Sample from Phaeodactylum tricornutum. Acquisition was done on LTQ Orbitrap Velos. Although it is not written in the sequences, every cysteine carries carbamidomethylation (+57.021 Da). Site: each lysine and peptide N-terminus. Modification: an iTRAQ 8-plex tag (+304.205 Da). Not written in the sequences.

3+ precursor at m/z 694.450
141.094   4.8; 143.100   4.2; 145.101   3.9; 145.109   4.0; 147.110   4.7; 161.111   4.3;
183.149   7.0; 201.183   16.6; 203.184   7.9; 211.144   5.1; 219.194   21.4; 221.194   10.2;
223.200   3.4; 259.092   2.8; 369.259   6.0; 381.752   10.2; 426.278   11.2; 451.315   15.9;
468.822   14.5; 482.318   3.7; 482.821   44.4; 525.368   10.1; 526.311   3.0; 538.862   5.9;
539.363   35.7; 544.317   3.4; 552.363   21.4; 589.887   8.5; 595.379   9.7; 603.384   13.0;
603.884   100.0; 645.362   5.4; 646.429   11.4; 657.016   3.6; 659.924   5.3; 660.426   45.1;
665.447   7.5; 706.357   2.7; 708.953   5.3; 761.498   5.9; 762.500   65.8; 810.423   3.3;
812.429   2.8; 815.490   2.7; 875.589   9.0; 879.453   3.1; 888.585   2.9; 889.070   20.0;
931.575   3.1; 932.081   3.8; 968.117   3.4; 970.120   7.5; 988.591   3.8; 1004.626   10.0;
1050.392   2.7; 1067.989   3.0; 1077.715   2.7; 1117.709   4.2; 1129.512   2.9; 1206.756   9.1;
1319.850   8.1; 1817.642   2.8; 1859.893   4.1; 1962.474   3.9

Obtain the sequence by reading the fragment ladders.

The 3+ precursor ion, m/z 694.450, has neutral mass 2080.328 Da.

The y ions, taken from the C-terminus, build up from water plus a proton (19.018):
y1 451.315: +432.297 = K(+304.21)
y2 552.363: +101.048 = T
y3 665.447: +113.084 = L/I
y4 762.500: +97.053 = P
y5 875.589: +113.089 = L/I
y6 1004.626: +129.037 = E
y7 1117.709: +113.083 = L/I
The whole peptide (MH+) lies 963.63 above the last y ion, matching a gap, not read here

For the b series, read from the N-terminus and start from a proton (1.007):
b? 1077.715: +1076.708 = a gap, not read here
b? 1206.756: +129.041 = E
b? 1319.850: +113.094 = L/I

Together the steps give (963.63 Da)LELPLTK, with each open stretch written as its mass. Any L could be I.

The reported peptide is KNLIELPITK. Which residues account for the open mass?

963.63 = (+304.21)-K(+304.21)NL (calculated 963.633)
Whole peptide: calculated 2080.339 Da, measured 2080.328.

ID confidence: very high
Peaks accounted for: 603.884 is b5++ | 762.500 is y4+ | 660.426 is b6++ | 482.821 is b3++ | 539.363 is b4++ | 552.363 is y2+ | 451.315 is y1+ | 426.278 is b2++ | 381.752 is y4++ | 1004.626 is y6+ | 1206.756 is b5+ | 875.589 is y5+ | 1319.850 is b6+ | 665.447 is y3+ | 183.149 is int(LP-CO) | 369.259 is b1++ | 708.953 is b7++ | 211.144 is int(LP) | 1117.709 is y7+ | 1077.715 is b4+